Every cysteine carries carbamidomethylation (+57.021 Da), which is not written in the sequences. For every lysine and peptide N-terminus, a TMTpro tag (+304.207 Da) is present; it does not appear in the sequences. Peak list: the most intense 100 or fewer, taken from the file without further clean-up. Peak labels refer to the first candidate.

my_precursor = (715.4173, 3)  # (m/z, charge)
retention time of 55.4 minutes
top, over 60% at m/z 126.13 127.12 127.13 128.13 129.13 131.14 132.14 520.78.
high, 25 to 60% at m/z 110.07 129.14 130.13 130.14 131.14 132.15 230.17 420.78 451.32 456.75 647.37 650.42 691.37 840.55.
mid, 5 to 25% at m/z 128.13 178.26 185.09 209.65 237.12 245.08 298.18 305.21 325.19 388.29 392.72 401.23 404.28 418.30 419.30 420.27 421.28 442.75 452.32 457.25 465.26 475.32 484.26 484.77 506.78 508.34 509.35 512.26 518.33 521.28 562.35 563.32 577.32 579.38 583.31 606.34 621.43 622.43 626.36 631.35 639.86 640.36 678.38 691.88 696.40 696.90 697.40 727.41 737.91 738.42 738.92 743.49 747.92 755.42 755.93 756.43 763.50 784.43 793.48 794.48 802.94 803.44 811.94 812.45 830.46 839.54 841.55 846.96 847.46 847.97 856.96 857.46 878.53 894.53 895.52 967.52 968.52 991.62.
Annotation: 451.32 [y1 +K], 579.38 [y2 +Q], 650.42 [y3 +A], 763.50 [y4 +L], 878.53 [y5 +D], 991.62 [y6 +L], 518.33 [b3 +GGV], 647.37 [b4 +E], 784.43 [b5 +H], 392.72 [b5^2+], 456.75 [b6^2+ +Q], 520.78 [b7^2+ +Q], 577.32 [b8^2+ +L], 691.37 [b10^2+ +LD], 747.92 [b11^2+ +L], 847.46 [b13^2+ +AQ], 562.35 [y2-NH3], 512.26 [b7-NH3^2+], 756.43 [a5], 110.07 [imm. H], 305.21 [intact tag], 126.13 [reporter], 127.12 [reporter], 127.13 [reporter], 128.13 [reporter], 128.13 [reporter], 129.13 [reporter], 129.14 [reporter], 130.13 [reporter], 130.14 [reporter], 131.14 [reporter], 131.14 [reporter], 132.14 [reporter], 132.15 [reporter], 452.32 [y1 M+1], 457.25 [b6^2+ M+1], 521.28 [b7^2+ M+1], 691.88 [b10^2+ M+1], 847.97 [b13^2+ M+1]
Best hit: GGVEHQQLLDLAQK
Probability: 99%
Mods: only the fixed ones | Formula: C82[13C]14H160N22[15N]4O28 | Mass error: +2.5 ppm | Share of listed intensity explained: 65% | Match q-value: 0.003 | From protein: Cytochrome b-c1 complex subunit 1, mitochondrial (Uqcrc1, Q9CZ13) | Position in protein: 235-248 | Protein's organism: Mus musculus | Peptide ends: one end was not made by the enzyme

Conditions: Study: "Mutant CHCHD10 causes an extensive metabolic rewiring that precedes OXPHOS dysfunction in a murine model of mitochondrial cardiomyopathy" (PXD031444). Derived from Mus musculus. Conditions of this sample: material: heart. Digested with trypsin. Mass spectrometer: Orbitrap Fusion Lumos. Fragmentation method: HCD.